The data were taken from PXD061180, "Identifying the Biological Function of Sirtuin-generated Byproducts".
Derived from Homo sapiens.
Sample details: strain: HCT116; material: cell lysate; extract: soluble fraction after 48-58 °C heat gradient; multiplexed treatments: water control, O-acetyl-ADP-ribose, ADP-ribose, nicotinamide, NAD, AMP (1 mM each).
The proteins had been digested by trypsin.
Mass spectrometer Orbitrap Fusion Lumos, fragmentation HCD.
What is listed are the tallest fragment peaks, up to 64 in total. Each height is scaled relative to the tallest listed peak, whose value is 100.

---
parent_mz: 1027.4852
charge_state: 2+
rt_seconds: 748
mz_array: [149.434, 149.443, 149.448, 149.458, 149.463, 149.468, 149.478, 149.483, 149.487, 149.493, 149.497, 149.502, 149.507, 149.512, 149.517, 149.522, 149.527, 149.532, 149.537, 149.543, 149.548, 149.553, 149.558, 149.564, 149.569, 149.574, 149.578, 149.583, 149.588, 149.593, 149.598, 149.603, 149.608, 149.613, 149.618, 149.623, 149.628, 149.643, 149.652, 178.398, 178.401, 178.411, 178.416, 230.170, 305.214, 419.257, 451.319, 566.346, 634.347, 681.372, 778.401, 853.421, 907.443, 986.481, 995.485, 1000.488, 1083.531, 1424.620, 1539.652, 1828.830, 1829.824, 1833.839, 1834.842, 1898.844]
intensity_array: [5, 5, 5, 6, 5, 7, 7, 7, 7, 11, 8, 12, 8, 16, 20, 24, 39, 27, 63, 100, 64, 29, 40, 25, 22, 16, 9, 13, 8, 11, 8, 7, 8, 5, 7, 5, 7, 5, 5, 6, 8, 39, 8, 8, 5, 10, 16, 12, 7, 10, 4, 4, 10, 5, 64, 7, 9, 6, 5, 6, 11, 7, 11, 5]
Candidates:
  (tmtpro)-NSQGSEM(ox)FGDDDK(tmtpro) | 90%
Modifications: a TMTpro tag on the N-terminus, oxidation on M7 and a TMTpro tag on K13; Error: +0.1 ppm; Intensity explained: 18%; Protein match: Desmoplakin (DSP, P15924); Organism: Homo sapiens; Precursor neutral mass: 2052.956 Da
Peaks accounted for:
- y1, 451.319
- y2, 566.346
- y3, 681.372
- y5, 853.421
- y6, 1000.488
- b1, 419.257
- b3, 634.347
- b5, 778.401
- b6, 907.443
- y7-CH4SO, 1083.531
- b11-CH4SO, 1424.620
- b12-CH4SO, 1539.652
- parent-CH4SO²⁺, 995.485
- cleaved tag, 305.214